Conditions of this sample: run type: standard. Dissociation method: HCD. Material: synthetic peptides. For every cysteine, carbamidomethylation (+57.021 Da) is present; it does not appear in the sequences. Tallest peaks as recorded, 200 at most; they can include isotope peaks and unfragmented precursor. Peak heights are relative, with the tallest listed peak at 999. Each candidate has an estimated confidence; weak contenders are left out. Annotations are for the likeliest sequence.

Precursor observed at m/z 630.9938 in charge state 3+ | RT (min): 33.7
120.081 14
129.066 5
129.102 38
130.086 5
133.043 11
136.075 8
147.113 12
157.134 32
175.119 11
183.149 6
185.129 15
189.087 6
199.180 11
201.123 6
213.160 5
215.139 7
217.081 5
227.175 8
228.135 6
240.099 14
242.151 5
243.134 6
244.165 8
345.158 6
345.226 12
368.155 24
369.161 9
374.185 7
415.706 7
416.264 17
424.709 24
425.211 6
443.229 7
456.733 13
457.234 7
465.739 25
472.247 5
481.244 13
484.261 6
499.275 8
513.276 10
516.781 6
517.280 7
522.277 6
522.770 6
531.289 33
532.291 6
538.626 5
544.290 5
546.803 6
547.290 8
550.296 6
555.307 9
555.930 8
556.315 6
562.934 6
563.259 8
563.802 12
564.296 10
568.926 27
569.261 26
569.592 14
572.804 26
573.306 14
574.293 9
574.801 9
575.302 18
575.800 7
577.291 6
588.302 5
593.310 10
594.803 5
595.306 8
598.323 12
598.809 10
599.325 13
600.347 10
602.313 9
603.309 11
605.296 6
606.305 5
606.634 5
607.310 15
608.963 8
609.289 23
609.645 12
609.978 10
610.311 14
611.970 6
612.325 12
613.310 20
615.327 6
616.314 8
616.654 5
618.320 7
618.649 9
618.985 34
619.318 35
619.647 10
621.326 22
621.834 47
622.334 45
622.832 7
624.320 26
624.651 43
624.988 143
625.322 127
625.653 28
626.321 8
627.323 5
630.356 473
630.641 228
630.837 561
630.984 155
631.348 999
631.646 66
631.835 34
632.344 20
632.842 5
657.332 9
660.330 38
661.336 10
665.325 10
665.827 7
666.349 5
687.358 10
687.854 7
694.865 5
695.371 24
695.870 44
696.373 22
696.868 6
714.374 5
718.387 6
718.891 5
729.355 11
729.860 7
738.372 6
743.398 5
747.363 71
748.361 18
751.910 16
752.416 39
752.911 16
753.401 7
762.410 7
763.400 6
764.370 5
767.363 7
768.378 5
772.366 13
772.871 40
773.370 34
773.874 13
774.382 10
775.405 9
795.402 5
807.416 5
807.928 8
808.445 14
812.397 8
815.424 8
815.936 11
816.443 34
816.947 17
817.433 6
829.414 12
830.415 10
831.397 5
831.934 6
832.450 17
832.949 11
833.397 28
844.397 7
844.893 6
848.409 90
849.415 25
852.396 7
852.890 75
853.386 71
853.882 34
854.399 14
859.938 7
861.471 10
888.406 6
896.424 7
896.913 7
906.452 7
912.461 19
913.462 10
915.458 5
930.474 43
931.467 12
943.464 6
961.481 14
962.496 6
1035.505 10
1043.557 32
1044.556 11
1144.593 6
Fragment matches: 175.12 [y1], 345.23 [y3], 416.26 [y4], 531.29 [y5], 660.33 [y6], 747.36 [y7], 374.19 [y7++], 848.41 [y8], 424.71 [y8++], 481.24 [y9++], 600.35 [b5], 829.41 [b7], 930.47 [b8], 465.74 [b8++], 1043.56 [b9], 522.28 [b9++], 1144.59 [b10], 572.80 [b10++], 616.31 [b11++], 513.28 [y5-H2O], 729.36 [y7-H2O], 415.71 [y8-H2O++], 472.25 [y9-H2O++], 522.77 [y10-H2O++], 484.26 [b4-NH3], 812.40 [b7-NH3], 912.46 [b8-H2O], 456.73 [b8-H2O++], 563.80 [b10-H2O++], 564.30 [b10-NH3++], 607.31 [b11-H2O++], 624.99 [p-H2O+++], 242.15 [internal-AGL], 425.21 [y8++ iso1], 457.23 [b8-H2O++ iso1], 532.29 [y5 iso1], 573.31 [b10++ iso1], 625.32 [p-H2O+++ iso1], 625.65 [p-H2O+++ iso2], 661.34 [y6 iso1], 748.36 [y7 iso1], 830.42 [b7 iso1], 849.42 [y8 iso1], 913.46 [b8-H2O iso1], 1044.56 [b9 iso1]
Putative peptide: KLMQVNDTLTSEDAGLR [99%]
Mods: none | Error: +4.2 ppm | Explained intensity: 19% | Bond coverage: 10 of 16 | Observed mass: 1889.960 Da | Order not shown by the fragments: K1-V5, N6-D7, G15-L16